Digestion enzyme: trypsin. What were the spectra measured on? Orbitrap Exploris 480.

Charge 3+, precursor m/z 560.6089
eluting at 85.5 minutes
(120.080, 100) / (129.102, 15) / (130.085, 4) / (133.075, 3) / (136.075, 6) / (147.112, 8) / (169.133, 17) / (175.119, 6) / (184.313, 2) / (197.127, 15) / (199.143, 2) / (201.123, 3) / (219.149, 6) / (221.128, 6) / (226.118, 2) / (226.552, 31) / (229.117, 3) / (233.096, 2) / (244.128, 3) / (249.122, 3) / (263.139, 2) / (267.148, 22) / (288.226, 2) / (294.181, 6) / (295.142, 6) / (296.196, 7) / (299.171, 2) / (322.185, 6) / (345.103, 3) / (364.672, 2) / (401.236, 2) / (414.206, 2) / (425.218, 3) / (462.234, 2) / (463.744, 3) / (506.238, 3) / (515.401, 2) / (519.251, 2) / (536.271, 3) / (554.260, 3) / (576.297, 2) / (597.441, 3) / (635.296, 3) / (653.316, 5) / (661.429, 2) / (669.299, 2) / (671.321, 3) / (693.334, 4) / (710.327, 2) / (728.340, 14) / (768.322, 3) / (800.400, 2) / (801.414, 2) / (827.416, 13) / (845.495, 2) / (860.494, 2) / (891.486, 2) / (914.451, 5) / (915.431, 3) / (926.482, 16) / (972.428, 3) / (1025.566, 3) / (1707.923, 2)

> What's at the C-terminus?
K, lysine.

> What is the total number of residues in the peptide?
A total of 13 residues.

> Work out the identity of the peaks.
y1 +K 147.112
y2 +F 294.181
y3 +M 425.218
y4 +E 554.260
y5 +V 653.316
y6 +F 800.400
y7 +N 914.451
y11(2+) 693.334
b2 +FF 295.142
y1-H2O 129.102
y1-NH3 130.085
y10-NH3(2+) 635.296
a2 267.148
immonium F 120.080

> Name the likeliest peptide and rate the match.
FFVEDKNFVEMFK, 0.99

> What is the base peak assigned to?
The annotation at m/z 120.080 is immonium F, which stands for the immonium ion of phenylalanine.

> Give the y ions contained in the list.
y1, y2, y3, y4, y5, y6, y7 and y11.